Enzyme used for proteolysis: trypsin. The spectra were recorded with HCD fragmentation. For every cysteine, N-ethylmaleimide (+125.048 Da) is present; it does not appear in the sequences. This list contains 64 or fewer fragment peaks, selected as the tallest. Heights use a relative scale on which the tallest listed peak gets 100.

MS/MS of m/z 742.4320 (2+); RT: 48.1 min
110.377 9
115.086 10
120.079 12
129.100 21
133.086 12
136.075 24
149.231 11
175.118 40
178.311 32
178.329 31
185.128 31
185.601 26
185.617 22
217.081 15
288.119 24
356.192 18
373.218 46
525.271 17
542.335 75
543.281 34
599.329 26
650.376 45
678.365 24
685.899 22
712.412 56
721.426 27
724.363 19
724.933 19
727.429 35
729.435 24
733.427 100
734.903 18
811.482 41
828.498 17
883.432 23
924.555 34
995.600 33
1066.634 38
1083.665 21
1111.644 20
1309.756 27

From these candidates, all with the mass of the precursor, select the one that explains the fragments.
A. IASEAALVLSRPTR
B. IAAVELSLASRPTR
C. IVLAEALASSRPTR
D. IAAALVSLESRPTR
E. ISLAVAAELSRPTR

IASEAALVLSRPTR, listed as A. Number of matched b and y ions: 12 for A, 7 for B, 5 for C, 7 for D and 6 for E.

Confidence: almost certain
Labelled peaks: precursor-18^2 at 733.427; y10^2 at 542.335; y6-17 at 712.412; y3 at 373.218; y12^2 at 650.376; y7-17 at 811.482; y1 at 175.118; y10-17 at 1066.634; y8-17 at 924.555; b6 at 543.281; y9-17 at 995.600; b2 at 185.128; b13 at 1309.756; y5-17 at 599.329; int. ASE at 288.119; y6 at 729.435; y13^2 at 685.899; y10 at 1083.665; b11 at 1111.644; y3-17 at 356.192; b6-18 at 525.271; y7 at 828.498; int. SE at 217.081